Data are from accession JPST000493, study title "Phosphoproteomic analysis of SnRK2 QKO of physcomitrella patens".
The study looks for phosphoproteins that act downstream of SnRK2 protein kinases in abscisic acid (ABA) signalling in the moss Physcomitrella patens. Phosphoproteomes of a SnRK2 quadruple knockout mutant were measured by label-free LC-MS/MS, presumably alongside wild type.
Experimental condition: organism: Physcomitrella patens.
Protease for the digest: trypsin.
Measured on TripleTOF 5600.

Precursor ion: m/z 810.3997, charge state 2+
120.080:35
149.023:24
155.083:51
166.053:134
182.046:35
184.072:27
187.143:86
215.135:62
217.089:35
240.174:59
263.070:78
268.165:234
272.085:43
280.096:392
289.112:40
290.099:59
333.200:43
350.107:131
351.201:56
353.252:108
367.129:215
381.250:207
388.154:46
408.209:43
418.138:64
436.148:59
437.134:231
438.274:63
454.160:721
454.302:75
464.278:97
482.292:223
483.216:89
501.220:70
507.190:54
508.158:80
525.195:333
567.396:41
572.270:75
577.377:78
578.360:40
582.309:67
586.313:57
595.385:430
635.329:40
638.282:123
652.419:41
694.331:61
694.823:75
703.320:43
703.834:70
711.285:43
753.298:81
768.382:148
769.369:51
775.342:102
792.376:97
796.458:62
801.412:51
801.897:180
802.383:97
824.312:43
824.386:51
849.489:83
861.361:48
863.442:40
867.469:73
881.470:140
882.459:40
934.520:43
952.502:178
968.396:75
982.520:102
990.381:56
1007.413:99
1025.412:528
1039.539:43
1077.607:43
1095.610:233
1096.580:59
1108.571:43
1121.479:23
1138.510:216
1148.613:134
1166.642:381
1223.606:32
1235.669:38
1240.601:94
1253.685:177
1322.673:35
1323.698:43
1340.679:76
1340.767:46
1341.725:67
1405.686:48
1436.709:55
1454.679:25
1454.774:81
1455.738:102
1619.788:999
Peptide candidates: {"TLPGLIGGSADLASSNM(ox)": "99%"}
Intensity explained: 70%; Bond coverage: 12 of 16; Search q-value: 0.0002; Precursor neutral mass: 1618.785 Da
Matched peaks:
m/z 1619.788: parent+
m/z 454.160: y4+
m/z 1025.412: y11+
m/z 595.385: b6+
m/z 280.096: y2+
m/z 1166.642: b13+
m/z 525.195: y5+
m/z 268.165: internal-LPG
m/z 1095.610: b12+
m/z 437.134: y4-NH3+
m/z 482.292: b5+
m/z 1138.510: y12+
m/z 367.129: y3+
m/z 381.250: internal-LPGL
m/z 801.897: parent-NH3++
m/z 1253.685: b14+
m/z 166.053: y1+
m/z 1148.613: b13-H2O+
m/z 350.107: y3-NH3+
m/z 638.282: y6+
m/z 982.520: b11+
m/z 1007.413: y11-H2O+
m/z 464.278: b5-H2O+
m/z 187.143: a2+
m/z 849.489: b10-H2O+
m/z 1454.774: b16+
m/z 753.298: y7+
m/z 263.070: y2-NH3+
m/z 577.377: b6-H2O+
m/z 1340.679: b15+
m/z 454.302: a5+
m/z 968.396: y10+
m/z 438.274: internal-PGLIG
m/z 215.135: b2+
m/z 796.458: b9+
m/z 436.148: y4-H2O+
m/z 351.201: b4-H2O+
m/z 507.190: y5-H2O+
m/z 155.083: internal-PG
m/z 1405.686: y15+
m/z 1077.607: b12-H2O+
m/z 289.112: internal-SSN
m/z 1235.669: b14-H2O+
m/z 1322.673: b15-H2O+
m/z 1121.479: y12-NH3+